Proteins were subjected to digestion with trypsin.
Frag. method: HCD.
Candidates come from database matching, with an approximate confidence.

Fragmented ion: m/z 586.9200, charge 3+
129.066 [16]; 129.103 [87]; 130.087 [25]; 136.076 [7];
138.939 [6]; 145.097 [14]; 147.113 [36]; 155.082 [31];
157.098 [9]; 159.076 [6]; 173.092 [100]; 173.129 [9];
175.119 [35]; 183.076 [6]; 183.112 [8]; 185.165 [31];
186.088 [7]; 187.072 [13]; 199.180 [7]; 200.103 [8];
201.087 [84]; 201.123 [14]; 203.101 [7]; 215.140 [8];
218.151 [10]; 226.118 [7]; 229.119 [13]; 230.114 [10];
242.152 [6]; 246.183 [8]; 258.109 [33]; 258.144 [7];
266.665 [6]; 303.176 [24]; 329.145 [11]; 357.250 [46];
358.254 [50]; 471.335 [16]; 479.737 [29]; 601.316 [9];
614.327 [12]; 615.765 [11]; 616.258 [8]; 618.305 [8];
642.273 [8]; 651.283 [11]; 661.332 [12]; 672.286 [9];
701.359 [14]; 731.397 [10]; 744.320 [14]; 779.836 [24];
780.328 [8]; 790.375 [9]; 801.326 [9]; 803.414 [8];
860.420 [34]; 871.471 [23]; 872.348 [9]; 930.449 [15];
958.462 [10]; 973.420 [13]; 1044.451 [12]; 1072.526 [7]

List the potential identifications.
AEAGEAGQ[Deamidated]ATAEAEC[Carbamidomethyl]HR
Reliability: high
Not ruled out: none found

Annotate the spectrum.
a2 173.092; y1 175.119; b2-H2O 183.076; b2 201.087; internal EAG 258.109; b4 329.145; y11 2+ 615.765; y12-H2O 2+ 642.273; y12 2+ 651.283; y5 672.286; y14 2+ 744.320; y15 2+ 779.836; y6 801.326; y8 973.420; y9 1044.451

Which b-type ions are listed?
b2 and b4.

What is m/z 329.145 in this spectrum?
At m/z 329.145: b4, corresponding to the first 4 residues (AEAG), charge 1+.

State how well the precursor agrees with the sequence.
Computed m/z 586.9164, giving +6.1 ppm error.